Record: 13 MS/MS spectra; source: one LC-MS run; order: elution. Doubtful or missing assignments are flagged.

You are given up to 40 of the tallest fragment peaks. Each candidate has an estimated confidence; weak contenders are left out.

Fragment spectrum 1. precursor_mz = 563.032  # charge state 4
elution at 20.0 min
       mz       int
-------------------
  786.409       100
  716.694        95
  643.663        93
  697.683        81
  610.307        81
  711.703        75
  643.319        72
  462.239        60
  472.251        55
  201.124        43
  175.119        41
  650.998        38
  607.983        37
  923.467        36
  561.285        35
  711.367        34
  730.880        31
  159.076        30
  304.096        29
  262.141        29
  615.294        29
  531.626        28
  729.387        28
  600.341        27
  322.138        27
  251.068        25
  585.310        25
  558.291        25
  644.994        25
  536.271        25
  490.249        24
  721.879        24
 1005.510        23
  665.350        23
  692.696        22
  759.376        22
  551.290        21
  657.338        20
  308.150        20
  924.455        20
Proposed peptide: TGYVYRNPEVFHGEKPAER
Confidence: firm, 99%
Modified residues: none; Share of listed intensity explained: 43%; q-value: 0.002
Interpreted peaks: y7 at 786.41, y18+++ at 716.69, y17+++ at 697.68, y15+++ at 610.31, y8++ at 462.24, y4 at 472.25, y1 at 175.12, y8 at 923.47, b2 at 159.08, y6 at 729.39, y5 at 600.34, b3 at 322.14, y10++ at 585.31

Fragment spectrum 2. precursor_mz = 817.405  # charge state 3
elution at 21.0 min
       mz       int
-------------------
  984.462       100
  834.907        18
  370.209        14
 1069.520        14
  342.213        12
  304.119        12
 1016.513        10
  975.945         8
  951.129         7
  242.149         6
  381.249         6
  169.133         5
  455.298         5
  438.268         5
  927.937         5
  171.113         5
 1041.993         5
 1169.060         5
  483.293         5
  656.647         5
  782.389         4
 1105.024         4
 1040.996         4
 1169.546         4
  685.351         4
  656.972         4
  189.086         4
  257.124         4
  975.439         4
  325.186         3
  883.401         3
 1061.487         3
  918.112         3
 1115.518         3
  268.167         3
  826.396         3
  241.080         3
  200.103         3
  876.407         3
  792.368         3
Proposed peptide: IGAAGLPGEPGETGNQGLQGERGER
Confidence: good, 90%
Modified residues: none; Share of listed intensity explained: 61%; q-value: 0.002
Interpreted peaks: y19++ at 984.46, b5 at 370.21, y21++ at 1069.52, a5 at 342.21, y19-NH3++ at 975.95, b3 at 242.15, a6 at 455.30, b2 at 171.11, y24++ at 1169.06, b6 at 483.29, y22++ at 1105.02, y20++ at 1041.00, internal-GAAG at 257.12, internal-GLPG at 325.19, internal-GLP at 268.17, internal-GAA at 200.10

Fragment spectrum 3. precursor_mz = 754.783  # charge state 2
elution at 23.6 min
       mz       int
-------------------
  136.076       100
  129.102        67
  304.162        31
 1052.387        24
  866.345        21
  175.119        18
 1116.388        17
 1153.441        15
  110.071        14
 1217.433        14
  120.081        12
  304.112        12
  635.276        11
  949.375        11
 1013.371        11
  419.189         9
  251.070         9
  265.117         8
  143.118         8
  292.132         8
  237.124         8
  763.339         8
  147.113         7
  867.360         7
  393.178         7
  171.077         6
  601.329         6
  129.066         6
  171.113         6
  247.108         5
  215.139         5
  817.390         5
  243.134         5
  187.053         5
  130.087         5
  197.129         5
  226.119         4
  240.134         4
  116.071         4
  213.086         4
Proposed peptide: GAYTCM[+15.9949]CQCIDER
Confidence: good, 90%
Interpreted peaks: immonium Y at 136.08, y2 at 304.16, y7 at 866.35, y1 at 175.12, y9 at 1116.39, y10-CH4SO at 1153.44, y10 at 1217.43, y5 at 635.28, y8 at 1013.37, y3 at 419.19, internal-YT at 265.12, b3 at 292.13, internal-YT-CO at 237.12, y6 at 763.34, b4 at 393.18, b2 at 129.07, internal-YT-H2O at 247.11

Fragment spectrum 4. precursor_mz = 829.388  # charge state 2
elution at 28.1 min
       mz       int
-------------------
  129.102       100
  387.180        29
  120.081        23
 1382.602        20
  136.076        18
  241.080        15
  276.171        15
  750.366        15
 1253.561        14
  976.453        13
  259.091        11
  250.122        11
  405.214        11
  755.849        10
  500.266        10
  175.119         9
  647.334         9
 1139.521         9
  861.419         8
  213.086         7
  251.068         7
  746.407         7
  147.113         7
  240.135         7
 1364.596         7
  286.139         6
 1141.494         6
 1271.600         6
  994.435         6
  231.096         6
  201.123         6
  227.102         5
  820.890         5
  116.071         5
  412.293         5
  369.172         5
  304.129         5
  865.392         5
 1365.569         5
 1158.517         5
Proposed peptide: FKENYDDVFIHCK
Confidence: good, 90%
Interpreted peaks: y1-H2O at 129.10, y3 at 387.18, immonium F at 120.08, y11 at 1382.60, immonium Y at 136.08, b2 at 276.17, y10 at 1253.56, y8 at 976.45, y2 at 250.12, b3 at 405.21, y12++ at 755.85, y4 at 500.27, y5 at 647.33, y9 at 1139.52, y7 at 861.42, y6 at 746.41, y1 at 147.11, y11-H2O at 1364.60, b9-NH3 at 1141.49, b10 at 1271.60, y3-H2O at 369.17, y11-NH3 at 1365.57, b9 at 1158.52

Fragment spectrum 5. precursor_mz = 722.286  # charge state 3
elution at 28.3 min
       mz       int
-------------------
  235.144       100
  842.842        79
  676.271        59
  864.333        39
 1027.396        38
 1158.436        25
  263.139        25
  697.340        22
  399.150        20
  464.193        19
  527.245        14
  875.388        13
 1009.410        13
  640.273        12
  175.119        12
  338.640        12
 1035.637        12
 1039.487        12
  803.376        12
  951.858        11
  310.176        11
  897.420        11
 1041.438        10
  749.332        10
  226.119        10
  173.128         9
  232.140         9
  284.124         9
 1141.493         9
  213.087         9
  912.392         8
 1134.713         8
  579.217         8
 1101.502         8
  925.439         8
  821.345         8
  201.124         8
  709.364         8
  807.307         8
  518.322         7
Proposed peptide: YVCDPGEDKMYGMPDCEGR
Confidence: good, 90%
Interpreted peaks: a2 at 235.14, y15++ at 842.84, y6 at 676.27, y8 at 864.33, y9 at 1027.40, y10 at 1158.44, b2 at 263.14, internal-DPGE at 399.15, y4 at 464.19, internal-PGEDK at 527.25, y1 at 175.12, y6++ at 338.64, y17++ at 951.86, y2 at 232.14, internal-PGE at 284.12, internal-DP at 213.09, y5 at 579.22, y7 at 807.31

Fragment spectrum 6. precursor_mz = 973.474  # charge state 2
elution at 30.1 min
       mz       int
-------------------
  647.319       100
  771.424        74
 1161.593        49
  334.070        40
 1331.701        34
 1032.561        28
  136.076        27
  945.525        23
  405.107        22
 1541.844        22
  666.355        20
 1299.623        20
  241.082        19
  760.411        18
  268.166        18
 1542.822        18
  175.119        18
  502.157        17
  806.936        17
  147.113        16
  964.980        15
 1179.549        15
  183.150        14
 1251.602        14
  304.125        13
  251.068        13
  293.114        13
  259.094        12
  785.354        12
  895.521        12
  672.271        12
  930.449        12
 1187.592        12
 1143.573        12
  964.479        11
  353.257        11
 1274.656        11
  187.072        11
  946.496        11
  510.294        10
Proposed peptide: DCDAPLGIESGKIPNSAMK
Confidence: good, 90%
Interpreted peaks: y6 at 647.32, y15++ at 771.42, y11 at 1161.59, b3 at 334.07, y13 at 1331.70, y10 at 1032.56, y9 at 945.53, b4 at 405.11, y15 at 1541.84, y13++ at 666.36, b13 at 1299.62, y7 at 760.41, internal-PLG at 268.17, b5 at 502.16, y16++ at 806.94, y1 at 147.11, precursor-H2O++ isotope at 964.98, b8 at 785.35, b7 at 672.27, y11-H2O at 1143.57, precursor-H2O++ at 964.48, y12 at 1274.66, internal-DA at 187.07, internal-PLGIE at 510.29

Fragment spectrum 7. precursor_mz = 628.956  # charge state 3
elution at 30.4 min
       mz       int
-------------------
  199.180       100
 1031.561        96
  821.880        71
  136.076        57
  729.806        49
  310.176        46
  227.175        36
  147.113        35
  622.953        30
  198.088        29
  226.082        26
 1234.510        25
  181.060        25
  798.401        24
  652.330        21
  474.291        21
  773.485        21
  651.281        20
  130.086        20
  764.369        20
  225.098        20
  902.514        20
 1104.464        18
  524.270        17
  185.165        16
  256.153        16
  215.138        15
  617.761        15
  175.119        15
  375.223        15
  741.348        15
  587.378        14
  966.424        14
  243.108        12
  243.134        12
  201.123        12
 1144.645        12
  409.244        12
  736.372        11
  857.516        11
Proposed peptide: QNPDRGISDCFQDVYK
Confidence: good, 90%
Interpreted peaks: y14++ at 821.88, immonium Y at 136.08, b13-H2O++ at 729.81, y2 at 310.18, y1 at 147.11, precursor-H2O+++ at 622.95, b2-NH3 at 226.08, y5 at 652.33, b6-NH3 at 651.28, y1-NH3 at 130.09, b7-NH3 at 764.37, b2-H2O at 225.10, y9 at 1104.46, y4 at 524.27, b9-NH3 at 966.42, b2 at 243.11, internal-IS at 201.12, y3 at 409.24

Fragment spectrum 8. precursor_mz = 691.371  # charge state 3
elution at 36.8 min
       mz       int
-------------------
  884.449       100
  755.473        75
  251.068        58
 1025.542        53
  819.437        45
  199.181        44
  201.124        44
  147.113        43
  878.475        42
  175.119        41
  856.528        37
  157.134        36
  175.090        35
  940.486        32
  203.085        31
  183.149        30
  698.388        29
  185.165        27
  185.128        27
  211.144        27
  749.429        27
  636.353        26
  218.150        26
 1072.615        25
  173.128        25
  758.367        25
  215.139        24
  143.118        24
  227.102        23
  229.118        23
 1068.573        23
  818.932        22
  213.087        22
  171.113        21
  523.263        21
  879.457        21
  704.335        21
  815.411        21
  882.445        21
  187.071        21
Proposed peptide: MAAAKDNLGQCITPLVIDAK
Confidence: good, 90%
Interpreted peaks: y7 at 755.47, y2-NH3 at 201.12, y1 at 147.11, y8 at 856.53, a2 at 175.09, b2 at 203.09, y2 at 218.15, y10 at 1072.62, b8 at 815.41
Another precursor seems to contribute: DNGAFELIQGYR, 2+, precursor 691.84. Ions: y1 at 175.12, y4 at 523.26, y5 at 636.35, y6 at 749.43, y7 at 878.48, y8 at 1025.54

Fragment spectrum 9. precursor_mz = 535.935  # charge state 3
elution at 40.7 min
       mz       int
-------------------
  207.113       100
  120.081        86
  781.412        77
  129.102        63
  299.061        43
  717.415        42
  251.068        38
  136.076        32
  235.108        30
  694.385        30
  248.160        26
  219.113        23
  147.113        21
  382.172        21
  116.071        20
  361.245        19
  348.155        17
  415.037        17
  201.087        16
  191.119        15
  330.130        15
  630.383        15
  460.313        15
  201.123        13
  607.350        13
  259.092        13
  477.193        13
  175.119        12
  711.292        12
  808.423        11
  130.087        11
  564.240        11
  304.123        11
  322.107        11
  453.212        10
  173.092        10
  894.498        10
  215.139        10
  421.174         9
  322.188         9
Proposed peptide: KHAEDMLSTKSSGSK
Confidence: good, 90%
Modified residues: none; Share of listed intensity explained: 23%; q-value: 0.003
Interpreted peaks: y8 at 781.41, y1-H2O at 129.10, y7 at 694.39, y1 at 147.11, y1-NH3 at 130.09, b5-NH3 at 564.24, y9 at 894.50
Another precursor seems to contribute: SFFAEEISSM[Oxidation]VLTK, 3+, precursor 535.60. Ions: b2 at 235.11, y2 at 248.16, y3 at 361.25, b4 at 453.21, y4 at 460.31, y5 at 607.35

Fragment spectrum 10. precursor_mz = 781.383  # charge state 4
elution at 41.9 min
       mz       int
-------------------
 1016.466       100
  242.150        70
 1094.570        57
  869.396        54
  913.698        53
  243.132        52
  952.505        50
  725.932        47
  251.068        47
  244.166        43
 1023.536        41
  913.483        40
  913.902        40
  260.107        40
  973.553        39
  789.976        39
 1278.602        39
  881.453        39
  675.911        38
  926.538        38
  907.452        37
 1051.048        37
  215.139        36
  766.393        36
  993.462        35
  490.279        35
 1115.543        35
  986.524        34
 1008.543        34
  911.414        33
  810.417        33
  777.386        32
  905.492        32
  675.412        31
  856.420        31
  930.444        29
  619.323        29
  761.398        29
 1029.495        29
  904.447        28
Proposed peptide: no peptide assigned

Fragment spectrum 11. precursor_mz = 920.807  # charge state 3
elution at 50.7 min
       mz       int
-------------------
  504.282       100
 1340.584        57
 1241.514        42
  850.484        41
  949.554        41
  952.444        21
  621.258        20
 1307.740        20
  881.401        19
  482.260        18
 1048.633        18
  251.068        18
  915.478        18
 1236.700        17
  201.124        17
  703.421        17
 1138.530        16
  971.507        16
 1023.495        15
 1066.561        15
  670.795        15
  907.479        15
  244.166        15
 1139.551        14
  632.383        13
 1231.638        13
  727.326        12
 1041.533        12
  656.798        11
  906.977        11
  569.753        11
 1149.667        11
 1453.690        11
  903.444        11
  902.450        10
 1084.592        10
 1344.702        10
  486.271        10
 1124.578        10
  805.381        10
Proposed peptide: KFEFDDVAADCVLASTVVFAKPPYK
Confidence: good, 90%
Interpreted peaks: y4 at 504.28, b12 at 1340.58, b11 at 1241.51, y7 at 850.48, y8 at 949.55, b8 at 952.44, b11++ at 621.26, y12 at 1307.74, b7 at 881.40, y9 at 1048.63, y11 at 1236.70, internal-TV at 201.12, y6 at 703.42, b9 at 1023.50, b12++ at 670.80, y5 at 632.38, b10++ at 569.75, y10 at 1149.67, b13 at 1453.69, y4-H2O at 486.27

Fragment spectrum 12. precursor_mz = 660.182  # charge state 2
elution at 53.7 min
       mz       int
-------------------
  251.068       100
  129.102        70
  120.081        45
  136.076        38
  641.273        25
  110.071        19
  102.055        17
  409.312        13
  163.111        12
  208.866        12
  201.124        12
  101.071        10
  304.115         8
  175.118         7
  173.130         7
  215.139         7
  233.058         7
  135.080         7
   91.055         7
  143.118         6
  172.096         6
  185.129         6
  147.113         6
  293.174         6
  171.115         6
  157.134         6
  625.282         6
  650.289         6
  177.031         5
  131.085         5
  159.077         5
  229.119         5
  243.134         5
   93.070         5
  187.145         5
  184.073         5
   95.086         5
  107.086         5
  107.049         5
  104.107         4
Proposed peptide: none found

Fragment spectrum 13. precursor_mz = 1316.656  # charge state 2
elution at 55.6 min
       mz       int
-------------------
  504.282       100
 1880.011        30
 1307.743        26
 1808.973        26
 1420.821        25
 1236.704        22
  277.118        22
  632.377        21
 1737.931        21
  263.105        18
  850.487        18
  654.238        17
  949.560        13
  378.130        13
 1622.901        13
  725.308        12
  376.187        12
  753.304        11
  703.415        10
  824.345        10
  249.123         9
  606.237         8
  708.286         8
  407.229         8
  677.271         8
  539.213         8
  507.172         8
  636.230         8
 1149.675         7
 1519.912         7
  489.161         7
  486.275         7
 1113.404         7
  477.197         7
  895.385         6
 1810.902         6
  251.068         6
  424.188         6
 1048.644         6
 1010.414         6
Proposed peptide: FEFDDVAADCVLASTVVFAKPPYK
Confidence: good, 90%
Interpreted peaks: y4 at 504.28, y18 at 1880.01, y12 at 1307.74, y17 at 1808.97, y13 at 1420.82, y11 at 1236.70, b2 at 277.12, y5 at 632.38, y16 at 1737.93, internal-FD at 263.11, y7 at 850.49, b5 at 654.24, y8 at 949.56, internal-FDD at 378.13, y15 at 1622.90, b6 at 753.30, y6 at 703.42, b7 at 824.35, a2 at 249.12, y3 at 407.23, b4 at 539.21, internal-EFDD at 507.17, b5-H2O at 636.23, y10 at 1149.68, y14 at 1519.91, y4-H2O at 486.28, b10 at 1113.40, internal-FDDV at 477.20, b8 at 895.39, b3 at 424.19, b9 at 1010.41

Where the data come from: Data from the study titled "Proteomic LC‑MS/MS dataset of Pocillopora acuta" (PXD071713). Organism of origin: Pocillopora acuta. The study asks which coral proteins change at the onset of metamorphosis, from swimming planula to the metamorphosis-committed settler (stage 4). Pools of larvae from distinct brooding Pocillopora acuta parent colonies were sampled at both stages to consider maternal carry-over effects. Enzyme: trypsin. Instrument = Q Exactive HF; fragmentation = HCD.